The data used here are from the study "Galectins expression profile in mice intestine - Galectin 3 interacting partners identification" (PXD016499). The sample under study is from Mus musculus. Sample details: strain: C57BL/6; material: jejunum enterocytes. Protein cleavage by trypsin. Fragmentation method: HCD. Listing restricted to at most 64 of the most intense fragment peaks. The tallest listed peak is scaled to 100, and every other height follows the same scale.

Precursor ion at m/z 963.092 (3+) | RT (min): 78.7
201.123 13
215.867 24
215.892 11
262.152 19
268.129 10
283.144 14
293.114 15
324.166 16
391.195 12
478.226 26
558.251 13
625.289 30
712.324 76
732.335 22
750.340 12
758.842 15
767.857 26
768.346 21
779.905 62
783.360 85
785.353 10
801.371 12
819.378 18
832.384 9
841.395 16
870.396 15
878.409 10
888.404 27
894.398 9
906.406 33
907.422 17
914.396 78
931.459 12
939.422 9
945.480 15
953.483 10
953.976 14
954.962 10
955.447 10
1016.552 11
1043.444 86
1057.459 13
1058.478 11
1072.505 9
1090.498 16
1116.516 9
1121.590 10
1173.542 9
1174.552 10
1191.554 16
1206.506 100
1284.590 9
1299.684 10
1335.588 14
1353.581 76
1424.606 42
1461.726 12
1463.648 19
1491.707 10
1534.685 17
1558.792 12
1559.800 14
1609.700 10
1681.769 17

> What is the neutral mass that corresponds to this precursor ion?
A neutral mass of 2886.254 Da follows from (m/z − 1.00728) × 3.

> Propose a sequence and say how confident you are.
SVHFGGFSSPSTSGQAFYEMASFSESR
P(correct): 99%
Also possible: none

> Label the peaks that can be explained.
1206.51 → y10
1043.44 → y9
783.36 → y7
914.40 → y8
1353.58 → y11
712.32 → y6
1424.61 → y12
906.41 → b9
625.29 → y5
888.40 → b9-H2O
767.86 → b16²⁺
478.23 → y4
732.34 → b7
262.15 → y2
1463.65 → b15
819.38 → b8
1681.77 → b17
1534.69 → b16
1191.55 → b12
1090.50 → b11
324.17 → b3
841.40 → b17²⁺
293.11 → internal YE
758.84 → b16-H2O²⁺
1335.59 → b14
558.25 → internal PSTSGQ
801.37 → b8-H2O
391.20 → y3
1174.55 → b12-H2O isotope
1609.70 → y14
878.41 → a9
1072.51 → b11-H2O
832.38 → b17-H2O²⁺
1173.54 → b12-H2O

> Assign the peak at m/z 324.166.
You are looking at b3 at m/z 324.166, which corresponds to the first 3 residues (SVH), charge 1+.